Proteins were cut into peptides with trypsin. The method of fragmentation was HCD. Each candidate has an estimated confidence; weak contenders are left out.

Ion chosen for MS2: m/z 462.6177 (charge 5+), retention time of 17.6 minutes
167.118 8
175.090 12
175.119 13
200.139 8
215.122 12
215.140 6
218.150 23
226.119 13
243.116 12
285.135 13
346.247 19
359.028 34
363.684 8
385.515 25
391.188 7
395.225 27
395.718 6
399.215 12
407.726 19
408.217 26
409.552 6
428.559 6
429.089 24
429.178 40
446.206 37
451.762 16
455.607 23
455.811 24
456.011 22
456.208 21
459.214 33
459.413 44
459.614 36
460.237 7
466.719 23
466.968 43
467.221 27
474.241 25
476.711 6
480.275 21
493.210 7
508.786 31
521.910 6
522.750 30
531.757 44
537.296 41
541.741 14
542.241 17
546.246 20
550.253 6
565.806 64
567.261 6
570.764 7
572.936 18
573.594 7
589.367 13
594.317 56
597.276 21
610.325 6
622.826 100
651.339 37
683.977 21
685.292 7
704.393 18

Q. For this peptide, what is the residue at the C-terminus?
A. That is lysine (K).

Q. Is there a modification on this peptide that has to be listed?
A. No, none to report.

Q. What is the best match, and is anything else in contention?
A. KMADFHKEEMDDQDKDKAK
Estimated probability: 99%

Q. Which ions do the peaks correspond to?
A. 200.139: y2-H2O | 218.150: y2 | 243.116: b2-NH3 | 346.247: y3 | 407.726: y7-H2O 2+ | 408.217: y7-NH3 2+ | 429.178: b4-NH3 | 446.206: b4 | 459.214: parent-NH3 5+ | 459.413: parent-NH3 5+ iso1 | 459.614: parent-NH3 5+ iso2 | 474.241: y8 2+ | 493.210: b12 3+ | 522.750: y9-H2O 2+ | 531.757: y9 2+ | 550.253: b9-NH3 2+ | 572.936: y14 3+ | 589.367: y5 | 597.276: y10 2+ | 683.977: y17 3+ | 704.393: y6